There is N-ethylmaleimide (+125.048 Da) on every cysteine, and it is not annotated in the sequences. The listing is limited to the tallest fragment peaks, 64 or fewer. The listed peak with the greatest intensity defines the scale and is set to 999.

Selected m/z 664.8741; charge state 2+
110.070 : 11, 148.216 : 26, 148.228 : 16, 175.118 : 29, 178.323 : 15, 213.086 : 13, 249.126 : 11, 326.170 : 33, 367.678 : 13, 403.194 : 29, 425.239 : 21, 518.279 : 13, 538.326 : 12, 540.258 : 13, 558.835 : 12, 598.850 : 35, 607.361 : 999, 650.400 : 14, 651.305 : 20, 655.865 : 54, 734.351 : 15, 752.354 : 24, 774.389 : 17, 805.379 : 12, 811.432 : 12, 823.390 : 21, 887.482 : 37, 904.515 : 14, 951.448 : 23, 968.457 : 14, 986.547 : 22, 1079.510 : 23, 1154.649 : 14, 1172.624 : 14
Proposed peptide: DPLVLQQGFRR
Estimated probability: 99%
Close rivals: nothing close
PTMs: none | Monoisotopic mass: 1327.7361 Da | Explained intensity: 80% | Bond coverage: 6 of 10 | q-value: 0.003 | Measured neutral mass: 1327.734 Da | Residues whose order the peaks leave open: Q6-R10
Labelled peaks: 607.36 = y10++; 655.87 = parent-H2O++; 887.48 = y7-NH3; 598.85 = y10-NH3++; 326.17 = b3; 175.12 = y1; 986.55 = y8-NH3; 425.24 = b4; 774.39 = y6-NH3; 1154.65 = b10; 904.52 = y7; 213.09 = b2; 518.28 = y4-NH3; 538.33 = b5; 558.84 = y9++

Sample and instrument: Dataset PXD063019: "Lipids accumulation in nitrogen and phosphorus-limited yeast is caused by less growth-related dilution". The study's record names Yarrowia lipolytica and Rhodotorula toruloides. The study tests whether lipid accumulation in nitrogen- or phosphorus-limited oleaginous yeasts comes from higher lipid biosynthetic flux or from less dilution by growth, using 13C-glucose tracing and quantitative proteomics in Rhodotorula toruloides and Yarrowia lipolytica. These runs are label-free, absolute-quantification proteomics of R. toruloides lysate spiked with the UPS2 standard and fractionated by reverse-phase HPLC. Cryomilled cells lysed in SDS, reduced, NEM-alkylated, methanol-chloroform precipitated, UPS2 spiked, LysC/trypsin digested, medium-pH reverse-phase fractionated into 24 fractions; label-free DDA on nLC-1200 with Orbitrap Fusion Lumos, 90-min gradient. Sample details: strain: IFO0880; material: cells; method: label-free data-dependent acquisition, Orbitrap Fusion Lumos. The proteins underwent trypsin digestion. Peptide fragmentation: HCD.